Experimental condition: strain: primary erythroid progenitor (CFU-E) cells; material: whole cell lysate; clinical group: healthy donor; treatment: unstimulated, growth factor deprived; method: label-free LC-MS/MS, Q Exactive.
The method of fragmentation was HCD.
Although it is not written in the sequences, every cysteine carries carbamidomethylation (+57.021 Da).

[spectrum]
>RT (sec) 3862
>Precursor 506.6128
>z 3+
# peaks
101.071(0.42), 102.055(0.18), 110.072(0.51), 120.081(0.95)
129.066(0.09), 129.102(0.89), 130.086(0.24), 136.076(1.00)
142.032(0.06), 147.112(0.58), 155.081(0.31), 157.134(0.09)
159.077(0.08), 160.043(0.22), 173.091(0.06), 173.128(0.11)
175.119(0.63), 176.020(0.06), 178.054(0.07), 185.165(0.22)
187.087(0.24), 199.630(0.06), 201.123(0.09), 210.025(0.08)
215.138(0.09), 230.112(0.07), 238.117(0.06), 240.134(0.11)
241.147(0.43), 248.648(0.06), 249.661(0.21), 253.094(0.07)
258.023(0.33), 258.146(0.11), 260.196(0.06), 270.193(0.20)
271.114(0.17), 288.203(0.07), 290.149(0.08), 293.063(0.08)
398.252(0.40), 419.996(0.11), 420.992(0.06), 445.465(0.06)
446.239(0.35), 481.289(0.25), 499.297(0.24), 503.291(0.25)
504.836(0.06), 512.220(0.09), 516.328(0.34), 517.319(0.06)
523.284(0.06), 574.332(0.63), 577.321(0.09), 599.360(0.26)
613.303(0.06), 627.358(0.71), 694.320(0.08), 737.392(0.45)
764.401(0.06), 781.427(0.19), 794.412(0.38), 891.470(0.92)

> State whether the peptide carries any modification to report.
No reportable modification.

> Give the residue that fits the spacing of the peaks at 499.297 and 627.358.
The residue mass of glutamine (Q) is 128.059, which matches the gap of 128.061.

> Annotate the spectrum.
101.07: Imm-Q
136.08: Imm-Y
155.08: int PG
175.12: y1
199.63: b3++
215.14: int TL
230.11: int QT
241.15: b4-H2O++
270.19: b2
288.20: y2
398.25: b3
446.24: y8++
481.29: b4-H2O
499.30: b4
503.29: y4
574.33: y5
599.36: a5
627.36: b5
737.39: y6
764.40: b7-NH3
781.43: b7
794.41: y7
891.47: y8

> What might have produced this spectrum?
RIQTQPGYANTLR 0.99

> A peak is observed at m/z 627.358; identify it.
m/z 627.358 is assigned as b5, that is, the first 5 residues (RIQTQ), charge 1+.

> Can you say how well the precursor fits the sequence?
theoretical_mz=506.6110; error=+3.6 ppm.

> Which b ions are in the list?
b2, b3, b4, b5 and b7.

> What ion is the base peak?
The annotation at m/z 136.076 is Imm-Y, which stands for the immonium ion of tyrosine.